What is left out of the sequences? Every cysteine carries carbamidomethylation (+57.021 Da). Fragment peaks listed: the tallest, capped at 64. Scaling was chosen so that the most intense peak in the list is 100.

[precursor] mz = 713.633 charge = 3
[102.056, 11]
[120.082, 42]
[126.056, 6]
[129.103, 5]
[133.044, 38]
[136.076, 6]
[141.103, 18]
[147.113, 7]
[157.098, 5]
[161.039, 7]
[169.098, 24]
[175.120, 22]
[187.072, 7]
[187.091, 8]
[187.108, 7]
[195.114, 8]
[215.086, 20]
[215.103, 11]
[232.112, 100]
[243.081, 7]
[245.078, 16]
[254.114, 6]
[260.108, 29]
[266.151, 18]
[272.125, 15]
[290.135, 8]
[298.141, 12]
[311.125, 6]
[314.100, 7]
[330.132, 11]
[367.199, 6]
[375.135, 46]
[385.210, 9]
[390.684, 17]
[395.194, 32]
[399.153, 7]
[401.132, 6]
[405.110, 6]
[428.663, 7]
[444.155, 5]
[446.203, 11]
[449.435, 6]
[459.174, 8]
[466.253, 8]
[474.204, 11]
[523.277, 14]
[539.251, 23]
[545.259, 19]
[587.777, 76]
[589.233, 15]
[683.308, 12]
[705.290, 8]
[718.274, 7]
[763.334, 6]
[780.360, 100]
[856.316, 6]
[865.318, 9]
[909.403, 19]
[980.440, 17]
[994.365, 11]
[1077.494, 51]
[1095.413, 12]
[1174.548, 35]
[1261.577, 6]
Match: CVDVDECSPPAEPCGPGHR
Confidence: 99%
Runners-up: n/a
Mods: only the fixed ones | Formula: C85H131N27O32S3 | Theoretical neutral mass: 2137.8616 Da | Intensity explained: 76% | Bonds covered: 15 of 18 | Protein match: Fibulin-1 (FBLN1, A0A3Q2GXX5) | Species: Equus caballus | Precursor neutral mass: 2137.877 Da | Order not fixed by the main ion series: C1-V2, P16-H18
Identified fragments:
[102.056, 11] <immonium E>
[120.082, 42] <?>
[126.056, 6] <?>
[129.103, 5] <?>
[133.044, 38] <a1>
[136.076, 6] <?>
[141.103, 18] <internal PA-CO>
[147.113, 7] <?>
[157.098, 5] <?>
[161.039, 7] <?>
[169.098, 24] <internal PA>
[175.120, 22] <y1>
[187.072, 7] <?>
[187.091, 8] <?>
[187.108, 7] <internal VD-CO>
[195.114, 8] <internal PP>
[215.086, 20] <?>
[215.103, 11] <internal VD>
[232.112, 100] <a2>
[243.081, 7] <?>
[245.078, 16] <internal DE>
[254.114, 6] <?>
[260.108, 29] <b2>
[266.151, 18] <internal PPA>
[272.125, 15] <?>
[290.135, 8] <?>
[298.141, 12] <internal PAE>
[311.125, 6] <?>
[314.100, 7] <?>
[330.132, 11] <internal DVD>
[367.199, 6] <?>
[375.135, 46] <b3>
[385.210, 9] <?>
[390.684, 17] <y7++>
[395.194, 32] <internal PPAE>
[399.153, 7] <?>
[401.132, 6] <?>
[405.110, 6] <internal DEC>
[428.663, 7] <?>
[444.155, 5] <internal EPCG>
[446.203, 11] <y8-H2O++>
[449.435, 6] <?>
[459.174, 8] <internal DVDE>
[466.253, 8] <y4>
[474.204, 11] <b4>
[523.277, 14] <y5>
[539.251, 23] <y10++>
[545.259, 19] <?>
[587.777, 76] <y11++>
[589.233, 15] <b5>
[683.308, 12] <y6>
[705.290, 8] <?>
[718.274, 7] <b6>
[763.334, 6] <y7-NH3>
[780.360, 100] <y7>
[856.316, 6] <?>
[865.318, 9] <?>
[909.403, 19] <y8>
[980.440, 17] <y9>
[994.365, 11] <?>
[1077.494, 51] <y10>
[1095.413, 12] <?>
[1174.548, 35] <y11>
[1261.577, 6] <y12>

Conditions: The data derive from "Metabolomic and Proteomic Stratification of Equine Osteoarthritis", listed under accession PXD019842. Derived from Equus caballus. The sample: material: synovial fluid; extract: ProteoMiner depleted. The peptides result from digestion with trypsin. Acquisition was done on Q Exactive.